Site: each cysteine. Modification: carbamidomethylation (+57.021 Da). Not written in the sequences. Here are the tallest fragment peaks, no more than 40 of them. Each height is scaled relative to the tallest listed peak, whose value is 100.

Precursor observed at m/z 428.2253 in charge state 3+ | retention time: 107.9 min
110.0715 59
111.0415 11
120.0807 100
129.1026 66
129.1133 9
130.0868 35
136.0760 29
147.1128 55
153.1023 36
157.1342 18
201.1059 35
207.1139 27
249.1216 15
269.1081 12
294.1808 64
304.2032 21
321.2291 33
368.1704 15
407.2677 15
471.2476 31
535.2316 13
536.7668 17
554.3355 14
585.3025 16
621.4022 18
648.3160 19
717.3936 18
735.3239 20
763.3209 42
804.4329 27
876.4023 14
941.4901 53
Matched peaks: 110.0715 immonium H, 120.0807 immonium F, 129.1026 y1-H2O+, 130.0868 y1-NH3+, 136.0760 immonium Y, 147.1128 y1+, 269.1081 int(MH), 294.1808 y2+, 407.2677 y3+, 471.2476 y7++, 535.2316 int(HSYF), 536.7668 y8++, 554.3355 y4+, 585.3025 y9++, 717.3936 y5+, 763.3209 int(PMHSYF), 804.4329 y6+, 876.4023 b7+, 941.4901 y7+
Match: IPMHSYFIFK - 99%
PTMs: none | Molecular formula: C64H91N13O13S | Mass error: -3.1 ppm | Explained intensity: 71% | Backbone bonds with an ion: 9 of 9 | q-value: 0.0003 | Measured neutral mass: 1281.654 Da

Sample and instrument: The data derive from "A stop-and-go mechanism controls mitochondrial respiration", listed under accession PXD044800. The sample was taken from Saccharomyces cerevisiae. Sample details: material: mitochondria. Digestion enzyme: trypsin. MS/MS acquired on Orbitrap Exploris 480.